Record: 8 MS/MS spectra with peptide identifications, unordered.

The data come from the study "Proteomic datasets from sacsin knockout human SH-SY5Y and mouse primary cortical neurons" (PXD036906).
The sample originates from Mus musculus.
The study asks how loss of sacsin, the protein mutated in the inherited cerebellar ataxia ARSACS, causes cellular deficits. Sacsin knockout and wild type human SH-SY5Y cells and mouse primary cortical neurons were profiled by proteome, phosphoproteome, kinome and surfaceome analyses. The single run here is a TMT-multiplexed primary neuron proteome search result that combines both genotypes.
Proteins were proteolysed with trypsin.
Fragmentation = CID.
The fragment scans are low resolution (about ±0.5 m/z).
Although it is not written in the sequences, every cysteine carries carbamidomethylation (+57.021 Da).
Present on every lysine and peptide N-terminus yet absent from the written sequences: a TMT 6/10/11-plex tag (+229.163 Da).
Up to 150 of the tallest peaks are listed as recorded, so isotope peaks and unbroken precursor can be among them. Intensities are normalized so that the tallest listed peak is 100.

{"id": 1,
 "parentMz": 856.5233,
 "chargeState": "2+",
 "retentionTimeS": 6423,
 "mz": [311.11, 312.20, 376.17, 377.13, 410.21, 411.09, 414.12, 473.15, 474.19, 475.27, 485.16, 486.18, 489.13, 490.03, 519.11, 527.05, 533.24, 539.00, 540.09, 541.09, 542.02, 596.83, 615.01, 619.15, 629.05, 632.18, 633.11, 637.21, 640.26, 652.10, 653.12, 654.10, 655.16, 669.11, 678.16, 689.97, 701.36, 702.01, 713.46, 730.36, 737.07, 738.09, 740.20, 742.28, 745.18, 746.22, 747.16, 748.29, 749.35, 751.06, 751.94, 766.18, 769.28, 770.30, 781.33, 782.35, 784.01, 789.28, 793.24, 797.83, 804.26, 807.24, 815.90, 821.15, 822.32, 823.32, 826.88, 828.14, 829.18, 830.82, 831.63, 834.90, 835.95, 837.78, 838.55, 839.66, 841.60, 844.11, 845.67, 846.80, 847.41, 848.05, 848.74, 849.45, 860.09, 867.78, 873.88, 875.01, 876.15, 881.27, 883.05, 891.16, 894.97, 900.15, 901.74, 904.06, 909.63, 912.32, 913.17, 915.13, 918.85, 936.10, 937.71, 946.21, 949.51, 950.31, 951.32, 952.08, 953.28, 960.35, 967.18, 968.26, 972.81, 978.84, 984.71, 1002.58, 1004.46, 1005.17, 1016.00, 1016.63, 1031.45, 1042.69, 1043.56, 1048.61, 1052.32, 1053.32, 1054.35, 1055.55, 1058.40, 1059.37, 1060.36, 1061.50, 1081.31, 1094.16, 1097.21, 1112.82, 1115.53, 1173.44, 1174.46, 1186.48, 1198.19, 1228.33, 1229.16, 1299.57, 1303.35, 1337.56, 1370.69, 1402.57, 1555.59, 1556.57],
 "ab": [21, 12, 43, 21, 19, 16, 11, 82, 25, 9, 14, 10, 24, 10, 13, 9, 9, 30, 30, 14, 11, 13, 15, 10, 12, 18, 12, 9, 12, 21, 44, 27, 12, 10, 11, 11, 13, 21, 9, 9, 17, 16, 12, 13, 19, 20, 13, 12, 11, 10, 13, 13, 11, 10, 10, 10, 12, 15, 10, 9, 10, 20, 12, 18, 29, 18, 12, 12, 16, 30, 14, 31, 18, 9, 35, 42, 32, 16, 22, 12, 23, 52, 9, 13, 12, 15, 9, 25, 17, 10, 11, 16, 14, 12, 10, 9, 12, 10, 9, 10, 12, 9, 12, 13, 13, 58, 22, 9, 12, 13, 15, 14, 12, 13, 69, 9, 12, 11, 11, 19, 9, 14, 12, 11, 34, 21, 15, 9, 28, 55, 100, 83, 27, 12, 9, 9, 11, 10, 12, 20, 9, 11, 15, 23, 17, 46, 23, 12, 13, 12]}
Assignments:
376.17	y1+ +K
489.13	y2+ +L
838.55	y5+ +TTF
414.12	b2+ +LA
485.16	b3+ +A
632.18	b4+ +F
847.41	prec-H2O++
490.03	y2+ iso1
Proposed peptide: LAAFLETTFLK
Conf.: probable, 90%

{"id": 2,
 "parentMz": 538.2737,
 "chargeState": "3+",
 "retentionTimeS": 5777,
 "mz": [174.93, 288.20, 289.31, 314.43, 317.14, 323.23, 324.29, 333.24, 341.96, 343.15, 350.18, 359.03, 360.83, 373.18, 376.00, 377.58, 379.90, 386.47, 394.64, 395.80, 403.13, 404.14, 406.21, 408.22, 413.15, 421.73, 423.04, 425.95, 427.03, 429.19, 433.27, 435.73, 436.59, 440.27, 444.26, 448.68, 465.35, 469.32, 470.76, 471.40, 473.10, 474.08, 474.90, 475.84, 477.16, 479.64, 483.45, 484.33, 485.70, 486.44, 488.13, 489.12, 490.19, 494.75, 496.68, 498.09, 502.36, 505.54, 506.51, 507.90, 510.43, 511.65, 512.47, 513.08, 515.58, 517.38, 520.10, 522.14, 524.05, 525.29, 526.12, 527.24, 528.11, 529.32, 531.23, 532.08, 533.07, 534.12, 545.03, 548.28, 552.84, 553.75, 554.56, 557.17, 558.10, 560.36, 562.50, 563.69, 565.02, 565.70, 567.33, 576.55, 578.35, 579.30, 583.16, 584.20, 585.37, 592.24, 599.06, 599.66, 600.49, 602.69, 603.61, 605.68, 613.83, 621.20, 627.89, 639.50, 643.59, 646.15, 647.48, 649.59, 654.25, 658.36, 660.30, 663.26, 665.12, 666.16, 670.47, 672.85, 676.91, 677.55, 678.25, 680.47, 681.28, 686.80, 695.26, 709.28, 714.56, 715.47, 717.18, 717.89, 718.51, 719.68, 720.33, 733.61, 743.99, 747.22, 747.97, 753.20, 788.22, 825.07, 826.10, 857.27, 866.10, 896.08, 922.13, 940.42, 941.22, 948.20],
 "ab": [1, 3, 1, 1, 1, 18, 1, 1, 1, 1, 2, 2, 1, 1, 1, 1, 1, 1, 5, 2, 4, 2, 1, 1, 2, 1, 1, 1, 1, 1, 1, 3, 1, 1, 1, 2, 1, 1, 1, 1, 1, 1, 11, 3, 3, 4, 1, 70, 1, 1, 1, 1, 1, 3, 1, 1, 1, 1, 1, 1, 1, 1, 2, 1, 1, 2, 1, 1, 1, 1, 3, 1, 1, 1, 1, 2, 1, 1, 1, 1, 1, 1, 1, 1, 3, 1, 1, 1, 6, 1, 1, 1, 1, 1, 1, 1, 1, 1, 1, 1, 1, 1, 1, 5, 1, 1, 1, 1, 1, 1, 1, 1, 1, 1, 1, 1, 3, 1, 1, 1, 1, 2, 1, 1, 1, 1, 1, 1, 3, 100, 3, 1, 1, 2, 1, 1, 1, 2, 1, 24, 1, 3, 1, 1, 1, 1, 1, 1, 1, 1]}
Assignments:
288.20	y2+ +LR
403.13	y3+ +D
665.12	y5+ +MM
825.07	y6+ +C
413.15	y6++
448.68	y7++ +A
484.33	y8++ +A
717.18	b5+
394.64	b6++ +A
474.90	b7++ +C
605.68	b9++ +MM
719.68	b11++ +DL
666.16	y5+ iso1
826.10	y6+ iso1
Proposed peptide: ITTTAACMMDLR
Conf.: secure, 99%

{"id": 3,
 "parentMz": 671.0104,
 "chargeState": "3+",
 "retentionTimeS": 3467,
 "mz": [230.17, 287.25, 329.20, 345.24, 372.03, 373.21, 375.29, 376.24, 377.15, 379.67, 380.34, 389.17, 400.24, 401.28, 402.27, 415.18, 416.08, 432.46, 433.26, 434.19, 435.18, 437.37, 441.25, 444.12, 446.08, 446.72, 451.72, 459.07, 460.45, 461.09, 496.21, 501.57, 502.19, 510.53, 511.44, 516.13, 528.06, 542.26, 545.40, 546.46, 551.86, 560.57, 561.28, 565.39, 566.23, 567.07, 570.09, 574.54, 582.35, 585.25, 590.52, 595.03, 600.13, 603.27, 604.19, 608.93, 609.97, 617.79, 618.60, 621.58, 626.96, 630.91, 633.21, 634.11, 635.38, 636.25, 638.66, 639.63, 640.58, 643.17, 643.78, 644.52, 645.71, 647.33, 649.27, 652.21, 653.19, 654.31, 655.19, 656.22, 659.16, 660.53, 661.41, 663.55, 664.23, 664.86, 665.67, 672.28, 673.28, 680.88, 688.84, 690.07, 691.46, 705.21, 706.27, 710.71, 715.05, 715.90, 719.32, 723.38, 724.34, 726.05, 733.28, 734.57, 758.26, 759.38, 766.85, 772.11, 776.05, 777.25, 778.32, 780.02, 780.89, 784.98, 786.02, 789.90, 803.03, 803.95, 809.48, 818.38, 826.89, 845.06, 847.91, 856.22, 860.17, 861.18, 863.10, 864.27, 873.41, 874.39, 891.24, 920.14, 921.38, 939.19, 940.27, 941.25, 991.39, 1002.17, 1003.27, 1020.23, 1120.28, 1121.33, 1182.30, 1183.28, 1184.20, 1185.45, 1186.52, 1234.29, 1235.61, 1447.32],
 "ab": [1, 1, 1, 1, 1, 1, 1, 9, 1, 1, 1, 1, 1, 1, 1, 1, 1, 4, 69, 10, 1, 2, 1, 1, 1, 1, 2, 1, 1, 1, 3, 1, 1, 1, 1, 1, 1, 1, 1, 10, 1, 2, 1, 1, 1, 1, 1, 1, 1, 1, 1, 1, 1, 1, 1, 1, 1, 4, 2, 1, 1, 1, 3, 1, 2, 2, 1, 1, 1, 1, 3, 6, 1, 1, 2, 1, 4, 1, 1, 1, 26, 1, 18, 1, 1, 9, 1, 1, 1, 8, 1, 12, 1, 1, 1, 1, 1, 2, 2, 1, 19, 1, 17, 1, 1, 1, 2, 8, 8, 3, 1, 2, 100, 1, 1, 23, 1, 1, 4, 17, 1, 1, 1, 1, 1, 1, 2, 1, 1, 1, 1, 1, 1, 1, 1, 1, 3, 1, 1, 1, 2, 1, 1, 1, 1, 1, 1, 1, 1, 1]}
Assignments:
376.24	y1+ +K
433.26	y2+ +G
633.21	y4+ +SL
991.39	b8+
496.21	b8++
1120.28	b9+ +E
560.57	b9++
617.79	b10++ +N
661.41	b11++ +S
733.28	b13++ +GS
789.90	b14++ +L
818.38	b15++ +G
680.88	b12-H2O++
724.34	b13-H2O++
780.89	b14-H2O++
809.48	b15-H2O++
546.46	y9++ or y3+
690.07	b12++ or y5+
664.86	prec-H2O+++
377.15	y1+ iso1
434.19	y2+ iso1
634.11	y4+ iso1
1121.33	b9+ iso1
Proposed peptide: VDCTASGAENSGSLGK
Conf.: secure, 99%

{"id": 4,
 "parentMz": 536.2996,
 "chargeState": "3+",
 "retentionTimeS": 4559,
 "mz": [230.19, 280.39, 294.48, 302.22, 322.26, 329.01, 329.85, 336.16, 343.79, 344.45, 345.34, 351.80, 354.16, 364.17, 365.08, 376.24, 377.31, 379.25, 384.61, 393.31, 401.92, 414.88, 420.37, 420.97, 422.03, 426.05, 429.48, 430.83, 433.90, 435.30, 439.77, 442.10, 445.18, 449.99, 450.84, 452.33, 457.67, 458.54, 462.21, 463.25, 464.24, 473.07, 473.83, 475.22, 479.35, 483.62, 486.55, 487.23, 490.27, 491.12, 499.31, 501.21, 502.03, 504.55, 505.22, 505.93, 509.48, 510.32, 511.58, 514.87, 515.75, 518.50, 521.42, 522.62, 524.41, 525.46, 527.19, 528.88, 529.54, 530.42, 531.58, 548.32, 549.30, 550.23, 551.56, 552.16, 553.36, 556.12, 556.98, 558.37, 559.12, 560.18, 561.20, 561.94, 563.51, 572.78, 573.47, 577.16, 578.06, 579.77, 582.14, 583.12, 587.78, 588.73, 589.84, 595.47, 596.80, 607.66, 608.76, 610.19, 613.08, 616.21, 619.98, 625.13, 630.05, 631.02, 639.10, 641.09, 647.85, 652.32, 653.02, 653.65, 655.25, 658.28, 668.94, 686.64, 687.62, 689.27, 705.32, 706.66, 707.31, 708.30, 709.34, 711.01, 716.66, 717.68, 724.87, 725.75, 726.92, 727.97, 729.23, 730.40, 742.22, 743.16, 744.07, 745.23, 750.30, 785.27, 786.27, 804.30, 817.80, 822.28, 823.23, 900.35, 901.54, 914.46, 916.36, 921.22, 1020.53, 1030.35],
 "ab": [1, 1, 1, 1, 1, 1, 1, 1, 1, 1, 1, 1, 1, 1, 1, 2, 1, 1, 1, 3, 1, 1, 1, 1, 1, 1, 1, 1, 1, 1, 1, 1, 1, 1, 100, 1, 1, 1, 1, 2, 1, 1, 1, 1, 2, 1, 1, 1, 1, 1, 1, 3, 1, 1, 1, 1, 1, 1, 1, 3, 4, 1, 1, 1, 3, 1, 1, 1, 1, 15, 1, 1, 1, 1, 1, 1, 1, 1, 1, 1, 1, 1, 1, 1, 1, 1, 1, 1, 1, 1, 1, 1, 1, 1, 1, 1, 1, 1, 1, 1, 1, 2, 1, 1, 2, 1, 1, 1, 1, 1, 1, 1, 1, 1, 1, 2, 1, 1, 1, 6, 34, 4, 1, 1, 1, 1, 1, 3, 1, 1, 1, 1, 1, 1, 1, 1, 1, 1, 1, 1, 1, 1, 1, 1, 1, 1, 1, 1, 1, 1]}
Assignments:
463.25	y2+ +SK
450.84	b7++
515.75	b8++ +E
530.42	prec-H2O+++
464.24	y2+ iso1
Proposed peptide: FLPAAGDENSK
Conf.: probable, 90%

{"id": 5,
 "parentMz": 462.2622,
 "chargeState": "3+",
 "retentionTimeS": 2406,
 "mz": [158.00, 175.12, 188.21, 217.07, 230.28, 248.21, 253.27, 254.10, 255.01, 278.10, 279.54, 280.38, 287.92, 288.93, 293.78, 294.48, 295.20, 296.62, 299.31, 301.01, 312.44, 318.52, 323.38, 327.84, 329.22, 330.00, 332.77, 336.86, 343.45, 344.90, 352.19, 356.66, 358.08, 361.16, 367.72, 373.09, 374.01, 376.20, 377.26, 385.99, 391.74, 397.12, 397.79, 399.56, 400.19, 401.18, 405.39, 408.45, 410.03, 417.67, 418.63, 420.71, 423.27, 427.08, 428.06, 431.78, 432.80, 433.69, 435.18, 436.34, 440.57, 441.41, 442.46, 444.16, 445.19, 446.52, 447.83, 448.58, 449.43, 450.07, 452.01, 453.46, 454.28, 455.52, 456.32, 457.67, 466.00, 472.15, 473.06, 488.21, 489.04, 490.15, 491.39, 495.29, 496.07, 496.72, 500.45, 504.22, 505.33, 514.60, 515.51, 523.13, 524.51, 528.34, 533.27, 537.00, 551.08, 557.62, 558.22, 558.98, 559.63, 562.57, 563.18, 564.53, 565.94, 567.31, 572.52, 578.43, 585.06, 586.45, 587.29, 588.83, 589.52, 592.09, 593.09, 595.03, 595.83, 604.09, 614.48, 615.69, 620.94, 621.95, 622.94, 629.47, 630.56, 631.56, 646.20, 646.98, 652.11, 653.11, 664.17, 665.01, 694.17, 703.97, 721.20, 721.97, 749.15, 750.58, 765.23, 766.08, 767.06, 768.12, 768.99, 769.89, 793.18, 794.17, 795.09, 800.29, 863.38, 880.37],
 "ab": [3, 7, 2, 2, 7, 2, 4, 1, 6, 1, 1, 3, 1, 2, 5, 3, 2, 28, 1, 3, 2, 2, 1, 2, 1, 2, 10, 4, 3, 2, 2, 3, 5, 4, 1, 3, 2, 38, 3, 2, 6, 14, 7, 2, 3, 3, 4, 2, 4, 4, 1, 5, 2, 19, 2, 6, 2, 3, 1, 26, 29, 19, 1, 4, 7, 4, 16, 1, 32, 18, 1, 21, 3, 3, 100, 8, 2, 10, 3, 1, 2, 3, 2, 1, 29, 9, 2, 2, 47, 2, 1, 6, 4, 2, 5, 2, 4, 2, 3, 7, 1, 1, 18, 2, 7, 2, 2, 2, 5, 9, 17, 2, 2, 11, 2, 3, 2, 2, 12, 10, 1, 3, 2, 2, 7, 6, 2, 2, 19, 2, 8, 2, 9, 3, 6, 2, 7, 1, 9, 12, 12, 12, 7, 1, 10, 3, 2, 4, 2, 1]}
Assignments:
376.20	y1+ +K
592.09	y3+ +SE
296.62	y3++
721.20	y4+ +E
301.01	b1+ +A
551.08	b3+ +SY
664.17	b4+ +L
332.77	b4++
793.18	b5+ +E
397.12	b5++
440.57	b6++ +S
496.07	b7-H2O++
505.33	y2+ or b7++
456.32	prec-H2O+++
377.26	y1+ iso1
593.09	y3+ iso1
665.01	b4+ iso1
794.17	b5+ iso1
Proposed peptide: ASYLESEK
Conf.: probable, 95%

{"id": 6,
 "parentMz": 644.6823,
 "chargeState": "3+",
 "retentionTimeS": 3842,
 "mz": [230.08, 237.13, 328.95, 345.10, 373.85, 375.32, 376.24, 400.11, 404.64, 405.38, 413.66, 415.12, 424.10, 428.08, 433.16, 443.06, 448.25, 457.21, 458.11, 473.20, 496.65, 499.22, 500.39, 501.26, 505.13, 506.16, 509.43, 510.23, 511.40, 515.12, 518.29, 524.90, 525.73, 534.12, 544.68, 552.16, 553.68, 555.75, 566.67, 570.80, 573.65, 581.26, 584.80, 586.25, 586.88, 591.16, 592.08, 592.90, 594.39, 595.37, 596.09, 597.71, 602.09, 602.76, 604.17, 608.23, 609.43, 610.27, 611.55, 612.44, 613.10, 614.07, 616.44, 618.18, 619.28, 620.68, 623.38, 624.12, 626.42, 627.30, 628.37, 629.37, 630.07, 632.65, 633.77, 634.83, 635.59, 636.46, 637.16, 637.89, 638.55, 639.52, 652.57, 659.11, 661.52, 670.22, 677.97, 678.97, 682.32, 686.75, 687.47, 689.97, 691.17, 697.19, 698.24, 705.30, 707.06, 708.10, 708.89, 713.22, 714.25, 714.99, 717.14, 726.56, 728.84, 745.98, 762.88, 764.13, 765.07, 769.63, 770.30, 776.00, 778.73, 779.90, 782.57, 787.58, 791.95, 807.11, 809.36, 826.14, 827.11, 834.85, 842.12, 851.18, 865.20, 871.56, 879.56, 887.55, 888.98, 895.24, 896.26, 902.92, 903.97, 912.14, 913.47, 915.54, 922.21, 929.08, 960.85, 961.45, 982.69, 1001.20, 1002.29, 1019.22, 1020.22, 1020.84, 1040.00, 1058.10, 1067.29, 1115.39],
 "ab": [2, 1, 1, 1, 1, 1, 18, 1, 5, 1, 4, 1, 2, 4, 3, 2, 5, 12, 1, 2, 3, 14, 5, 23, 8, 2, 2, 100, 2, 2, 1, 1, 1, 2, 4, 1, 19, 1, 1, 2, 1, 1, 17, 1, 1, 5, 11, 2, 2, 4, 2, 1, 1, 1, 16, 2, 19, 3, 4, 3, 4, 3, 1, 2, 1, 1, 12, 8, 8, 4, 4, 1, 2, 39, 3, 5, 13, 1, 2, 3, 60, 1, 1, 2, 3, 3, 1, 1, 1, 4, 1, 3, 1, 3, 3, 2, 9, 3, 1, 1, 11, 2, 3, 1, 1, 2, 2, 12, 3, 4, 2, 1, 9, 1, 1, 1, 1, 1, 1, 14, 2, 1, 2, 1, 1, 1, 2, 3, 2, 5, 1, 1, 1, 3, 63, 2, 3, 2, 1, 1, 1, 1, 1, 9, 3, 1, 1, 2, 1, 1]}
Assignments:
376.24	y1+ +K
505.13	y2+ +E
592.08	y3+ +S
707.06	y4+ +D
764.13	y5+ +G
922.21	y7+ +GT
1019.22	y8+ +P
510.23	y8++
553.68	y9++ +S
618.18	y10++ +E
717.14	y12++ +PT
499.22	b3+ +VAV
697.19	b5+ +PT
826.14	b6+ +E
913.47	b7+ +S
457.21	b7++
584.80	b10++ +PGT
613.10	b11++ +G
714.25	b13++ +DS
778.73	b14++ +E
501.26	y8-H2O++
604.17	b11-H2O++
638.55	prec-H2O+++
500.39	b3+ iso1
506.16	y2+ iso1
592.90	y3+ iso1
708.10	y4+ iso1
765.07	y5+ iso1
827.11	b6+ iso1
1020.22	y8+ iso1
Proposed peptide: VAVPTESPGTGDSEK
Conf.: secure, 99%

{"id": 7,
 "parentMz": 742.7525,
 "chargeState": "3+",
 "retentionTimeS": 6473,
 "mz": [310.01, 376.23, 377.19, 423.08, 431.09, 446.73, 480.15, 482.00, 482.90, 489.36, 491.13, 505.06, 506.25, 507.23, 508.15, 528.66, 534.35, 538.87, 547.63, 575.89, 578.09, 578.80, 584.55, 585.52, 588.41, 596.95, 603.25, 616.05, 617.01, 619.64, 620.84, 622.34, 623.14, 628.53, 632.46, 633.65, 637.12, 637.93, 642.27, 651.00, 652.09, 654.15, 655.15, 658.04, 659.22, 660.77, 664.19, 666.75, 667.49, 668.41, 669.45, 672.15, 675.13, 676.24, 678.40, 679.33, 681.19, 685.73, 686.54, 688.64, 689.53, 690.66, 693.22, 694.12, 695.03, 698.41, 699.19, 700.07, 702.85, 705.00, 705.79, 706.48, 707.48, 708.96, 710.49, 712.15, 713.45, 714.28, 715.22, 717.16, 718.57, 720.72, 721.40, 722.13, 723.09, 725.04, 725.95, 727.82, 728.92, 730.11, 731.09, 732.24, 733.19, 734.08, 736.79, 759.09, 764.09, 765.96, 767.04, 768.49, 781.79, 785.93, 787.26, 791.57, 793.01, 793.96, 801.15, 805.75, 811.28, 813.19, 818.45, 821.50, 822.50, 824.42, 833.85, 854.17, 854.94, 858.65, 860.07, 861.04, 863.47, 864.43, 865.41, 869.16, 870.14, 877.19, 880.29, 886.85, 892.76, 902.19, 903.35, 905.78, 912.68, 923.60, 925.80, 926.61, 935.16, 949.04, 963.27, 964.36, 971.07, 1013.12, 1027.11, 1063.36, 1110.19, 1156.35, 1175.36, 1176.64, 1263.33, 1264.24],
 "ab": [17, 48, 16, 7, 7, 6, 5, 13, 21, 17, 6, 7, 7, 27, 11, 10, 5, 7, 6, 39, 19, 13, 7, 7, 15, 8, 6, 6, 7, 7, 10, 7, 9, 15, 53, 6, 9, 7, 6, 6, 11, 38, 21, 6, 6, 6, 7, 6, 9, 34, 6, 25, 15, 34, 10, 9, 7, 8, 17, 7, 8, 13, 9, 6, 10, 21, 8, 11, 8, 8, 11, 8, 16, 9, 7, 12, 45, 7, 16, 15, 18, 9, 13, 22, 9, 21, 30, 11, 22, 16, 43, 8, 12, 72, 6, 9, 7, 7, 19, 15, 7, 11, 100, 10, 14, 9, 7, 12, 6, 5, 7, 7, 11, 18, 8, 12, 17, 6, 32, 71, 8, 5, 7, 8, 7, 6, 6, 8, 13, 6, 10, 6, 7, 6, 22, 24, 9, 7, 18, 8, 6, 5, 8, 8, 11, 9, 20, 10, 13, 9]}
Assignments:
376.23	y1+ +K
507.23	y2+ +M
654.15	y3+ +F
963.27	y6+ +PVL
588.41	y8++ +VL
935.16	y14++
575.89	b8++
1263.33	b9+ +L
632.46	b9++
787.26	b12++ +PVL
860.07	b13++ +F
603.25	a3+
925.80	b14++ or y14-H2O++
377.19	y1+ iso1
508.15	y2+ iso1
655.15	y3+ iso1
964.36	y6+ iso1
1264.24	b9+ iso1
Proposed peptide: QICAFSDVLPVLFMK
Conf.: probable, 90%

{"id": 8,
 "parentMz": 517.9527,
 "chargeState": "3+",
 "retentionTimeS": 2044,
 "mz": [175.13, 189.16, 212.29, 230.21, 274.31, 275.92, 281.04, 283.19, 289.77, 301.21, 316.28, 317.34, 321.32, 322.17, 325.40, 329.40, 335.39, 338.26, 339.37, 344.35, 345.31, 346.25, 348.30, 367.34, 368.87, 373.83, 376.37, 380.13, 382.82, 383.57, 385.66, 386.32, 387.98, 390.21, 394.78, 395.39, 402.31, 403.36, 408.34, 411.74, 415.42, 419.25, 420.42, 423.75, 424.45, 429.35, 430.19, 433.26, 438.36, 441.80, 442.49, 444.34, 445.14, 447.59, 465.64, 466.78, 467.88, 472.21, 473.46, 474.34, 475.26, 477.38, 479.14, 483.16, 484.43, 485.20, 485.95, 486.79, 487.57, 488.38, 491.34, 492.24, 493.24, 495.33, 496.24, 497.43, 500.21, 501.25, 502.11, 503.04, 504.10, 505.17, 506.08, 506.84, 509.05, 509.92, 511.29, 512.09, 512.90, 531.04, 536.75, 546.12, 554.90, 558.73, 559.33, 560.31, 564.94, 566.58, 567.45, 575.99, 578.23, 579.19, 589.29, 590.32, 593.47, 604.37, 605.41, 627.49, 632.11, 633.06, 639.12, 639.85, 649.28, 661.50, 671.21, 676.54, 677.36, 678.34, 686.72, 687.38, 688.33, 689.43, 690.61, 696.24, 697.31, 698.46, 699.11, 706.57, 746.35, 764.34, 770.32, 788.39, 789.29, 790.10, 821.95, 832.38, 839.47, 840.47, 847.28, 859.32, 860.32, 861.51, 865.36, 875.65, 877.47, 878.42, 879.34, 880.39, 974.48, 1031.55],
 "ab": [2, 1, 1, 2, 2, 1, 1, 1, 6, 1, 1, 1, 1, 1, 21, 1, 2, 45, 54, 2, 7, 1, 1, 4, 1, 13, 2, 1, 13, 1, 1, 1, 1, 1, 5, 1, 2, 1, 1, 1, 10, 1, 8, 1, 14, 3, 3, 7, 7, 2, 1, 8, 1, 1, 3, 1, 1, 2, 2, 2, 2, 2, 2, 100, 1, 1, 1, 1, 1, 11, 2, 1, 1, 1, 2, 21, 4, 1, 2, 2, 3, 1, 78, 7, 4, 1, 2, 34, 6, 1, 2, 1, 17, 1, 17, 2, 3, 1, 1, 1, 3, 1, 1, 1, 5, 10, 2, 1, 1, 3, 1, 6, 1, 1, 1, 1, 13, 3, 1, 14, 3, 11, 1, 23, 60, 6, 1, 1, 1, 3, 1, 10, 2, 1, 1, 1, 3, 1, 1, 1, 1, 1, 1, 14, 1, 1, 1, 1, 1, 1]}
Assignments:
345.31	y3+ +AVR
444.34	y4+ +V
559.33	y5+ +D
687.38	y6+ +Q
788.39	y7+ +T
394.78	y7++
875.65	y8+ +S
438.36	y8++
564.94	y11++ +PGV
593.47	y12++ +G
367.34	b1+ +H
578.23	b4+ +GPG
289.77	b4++
677.36	b5+ +V
764.34	b6+ +S
382.82	b6++
433.26	b7++ +T
497.43	b8++ +Q
554.90	b9++ +D
604.37	b10++ +V
639.85	b11++ +A
689.43	b12++ +V
429.35	y8-H2O++
373.83	b6-H2O++
339.37	b5++ or a1+
424.45	b7-H2O++ or b2+
512.09	prec-H2O+++
579.19	b4+ iso1
678.34	b5+ iso1
688.33	y6+ iso1
789.29	y7+ iso1
Proposed peptide: HGPGVSTQDVAVR
Conf.: secure, 99%